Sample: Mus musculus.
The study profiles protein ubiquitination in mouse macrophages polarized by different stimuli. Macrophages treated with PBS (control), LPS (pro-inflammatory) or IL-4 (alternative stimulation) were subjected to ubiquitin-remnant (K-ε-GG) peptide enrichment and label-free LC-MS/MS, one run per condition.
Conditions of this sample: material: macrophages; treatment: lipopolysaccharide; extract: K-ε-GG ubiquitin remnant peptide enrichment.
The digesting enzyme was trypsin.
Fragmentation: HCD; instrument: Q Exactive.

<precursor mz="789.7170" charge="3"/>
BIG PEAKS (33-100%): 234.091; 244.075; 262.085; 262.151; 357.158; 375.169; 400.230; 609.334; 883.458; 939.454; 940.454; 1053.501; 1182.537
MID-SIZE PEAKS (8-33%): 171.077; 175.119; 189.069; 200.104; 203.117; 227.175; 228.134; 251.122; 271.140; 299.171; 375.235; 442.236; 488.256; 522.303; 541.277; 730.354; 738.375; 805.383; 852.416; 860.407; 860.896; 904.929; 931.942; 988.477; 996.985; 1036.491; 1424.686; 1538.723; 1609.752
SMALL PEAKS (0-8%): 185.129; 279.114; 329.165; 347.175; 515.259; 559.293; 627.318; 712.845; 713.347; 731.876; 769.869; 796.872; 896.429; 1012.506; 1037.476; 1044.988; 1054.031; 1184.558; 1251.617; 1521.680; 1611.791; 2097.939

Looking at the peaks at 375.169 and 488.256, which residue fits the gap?
Gap: 113.087 | Match: leucine or isoleucine (L/I) | Residue mass: 113.084

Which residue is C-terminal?
The residue is arginine (R).

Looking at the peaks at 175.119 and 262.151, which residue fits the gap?
Gap: 87.032 | Match: serine (S) | Residue mass: 87.032

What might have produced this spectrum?
C(cam)TLLAAQANK(gg)ENSNESFISR - high, 99%

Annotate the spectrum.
{"y_1": 175.119, "y_2": 262.151, "y_3": 375.235, "y_4": 522.303, "y_5": 609.334, "y_6": 738.375, "y_7": 852.416, "y_8": 939.454, "y_9": 1053.501, "y_10": 1182.537, "y_11": 1424.686, "y_11++": 712.845, "y_12": 1538.723, "y_12++": 769.869, "y_13": 1609.752, "y_13++": 805.383, "y_15++": 904.929, "y_16++": 940.454, "y_17++": 996.985, "b_2": 262.085, "b_3": 375.169, "b_4": 488.256, "b_5": 559.293, "y_12-NH3": 1521.680, "y_13-NH3++": 796.872, "y_14-H2O++": 860.407, "y_14-NH3++": 860.896, "y_15-NH3++": 896.429, "y_16-NH3++": 931.942, "y_17-NH3++": 988.477, "b_2-H2O": 244.075, "b_3-H2O": 357.158, "b_5-H2O": 541.277, "b_18-NH3++": 1044.988, "a_2": 234.091, "a_3": 347.175, "int LA": 185.129, "int AQ": 200.104, "int LL": 227.175, "int AAQ": 271.140, "y_11++ M+1": 713.347}